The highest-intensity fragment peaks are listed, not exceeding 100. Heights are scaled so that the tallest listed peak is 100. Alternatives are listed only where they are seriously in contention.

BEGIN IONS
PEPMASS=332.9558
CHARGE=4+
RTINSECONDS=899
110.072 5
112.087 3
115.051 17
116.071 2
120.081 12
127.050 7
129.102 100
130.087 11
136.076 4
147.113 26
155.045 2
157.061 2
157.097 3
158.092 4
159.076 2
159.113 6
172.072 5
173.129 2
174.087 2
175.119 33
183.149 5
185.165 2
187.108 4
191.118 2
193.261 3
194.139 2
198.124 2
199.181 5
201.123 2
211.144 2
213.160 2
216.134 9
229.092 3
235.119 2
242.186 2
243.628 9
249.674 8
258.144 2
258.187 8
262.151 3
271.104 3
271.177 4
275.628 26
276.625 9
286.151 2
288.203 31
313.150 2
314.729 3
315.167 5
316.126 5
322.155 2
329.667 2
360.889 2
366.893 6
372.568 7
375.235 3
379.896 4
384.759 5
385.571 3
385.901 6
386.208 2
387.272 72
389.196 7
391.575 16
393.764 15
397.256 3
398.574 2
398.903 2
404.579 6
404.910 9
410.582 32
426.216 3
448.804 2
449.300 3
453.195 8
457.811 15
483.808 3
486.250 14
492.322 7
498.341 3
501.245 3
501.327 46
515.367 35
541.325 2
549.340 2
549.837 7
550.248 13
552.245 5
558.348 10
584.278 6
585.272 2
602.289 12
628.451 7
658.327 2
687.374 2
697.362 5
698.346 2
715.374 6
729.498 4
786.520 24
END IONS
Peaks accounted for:
175.119 y1
288.203 y2
387.272 y3
194.139 y3^2+
515.367 y4
258.187 y4^2+
628.451 y5
314.729 y5^2+
729.498 y6
786.520 y7
393.764 y7^2+
457.811 y8^2+
501.327 y9^2+
558.348 y10^2+
372.568 y10^3+
391.575 y11^3+
410.582 y12^3+
157.097 b2
385.571 b12^3+
158.092 y1-NH3
271.177 y2-NH3
498.341 y4-NH3
249.674 y4-NH3^2+
384.759 y7-H2O^2+
448.804 y8-H2O^2+
449.300 y8-NH3^2+
492.322 y9-H2O^2+
549.340 y10-H2O^2+
549.837 y10-NH3^2+
129.102 a2
115.051 int GG
159.076 int GT
172.072 int GN
185.165 int VL-CO
198.124 int SK-H2O
213.160 int VL
216.134 int SK
229.092 int GGN
242.186 int LK
316.126 int GGNS
112.087 imm. R-NH3
First choice: VGGNSKGTLKVLR
Confidence: 0.99
Could also be: none
Modified residues: none | Matched intensity: 64% | Bond coverage: 12 of 12

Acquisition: The sample is from Homo sapiens. Experimental condition: material: blood plasma; clinical group: obesity; extract: undepleted plasma digest. Peptides were generated by digestion with trypsin. The fragments were produced by HCD.